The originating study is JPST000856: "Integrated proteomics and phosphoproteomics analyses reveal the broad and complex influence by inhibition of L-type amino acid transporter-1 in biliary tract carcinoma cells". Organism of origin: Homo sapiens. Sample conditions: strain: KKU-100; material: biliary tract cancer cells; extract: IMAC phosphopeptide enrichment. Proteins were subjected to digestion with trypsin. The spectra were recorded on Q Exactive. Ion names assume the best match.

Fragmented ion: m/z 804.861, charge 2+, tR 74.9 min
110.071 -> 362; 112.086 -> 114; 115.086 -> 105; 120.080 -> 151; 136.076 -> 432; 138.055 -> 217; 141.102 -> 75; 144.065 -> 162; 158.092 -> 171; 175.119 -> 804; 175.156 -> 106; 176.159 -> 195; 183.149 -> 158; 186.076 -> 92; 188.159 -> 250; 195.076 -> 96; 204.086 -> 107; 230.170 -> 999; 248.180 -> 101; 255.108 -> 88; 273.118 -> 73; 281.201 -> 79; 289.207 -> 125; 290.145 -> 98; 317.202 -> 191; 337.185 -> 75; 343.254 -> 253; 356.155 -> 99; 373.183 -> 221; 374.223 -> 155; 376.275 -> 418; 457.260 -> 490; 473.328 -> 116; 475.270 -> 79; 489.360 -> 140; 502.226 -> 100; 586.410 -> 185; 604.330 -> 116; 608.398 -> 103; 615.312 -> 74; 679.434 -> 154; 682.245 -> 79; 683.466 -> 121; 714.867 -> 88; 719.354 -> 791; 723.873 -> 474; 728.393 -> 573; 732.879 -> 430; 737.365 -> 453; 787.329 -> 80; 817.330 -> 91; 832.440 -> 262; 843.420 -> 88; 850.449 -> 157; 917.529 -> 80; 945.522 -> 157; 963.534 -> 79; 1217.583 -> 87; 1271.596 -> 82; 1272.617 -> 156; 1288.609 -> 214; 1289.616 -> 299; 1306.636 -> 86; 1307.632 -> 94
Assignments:
112.086: immonium R-NH3
120.080: immonium F
158.092: y1-NH3
175.119: y1
230.170: intact tag
273.118: y2-NH3
289.207: a1
290.145: y2
317.202: b1
373.183: y3-CH4SO
374.223: b2
457.260: b3-H3PO4
502.226: y4-CH4SO
604.330: b4-H3PO4
615.312: y5-CH4SO
719.354: b5-H3PO4
728.393: y6-CH4SO
817.330: b5
832.440: b6-H3PO4
843.420: y7-CH4SO
945.522: b7-H3PO4
First choice: [TMT6plex]-SGT[Phospho]FDLLEM[Oxidation]DR (99%)
Elemental formula: C62[13C]4H107N15[15N]O26PS
Theoretical neutral mass: 1607.7105 Da
Matched intensity: 44%
Bonds covered: 5 of 10
Taxon: Homo sapiens
Order not fixed by the main ion series: T3-D5, L6-M9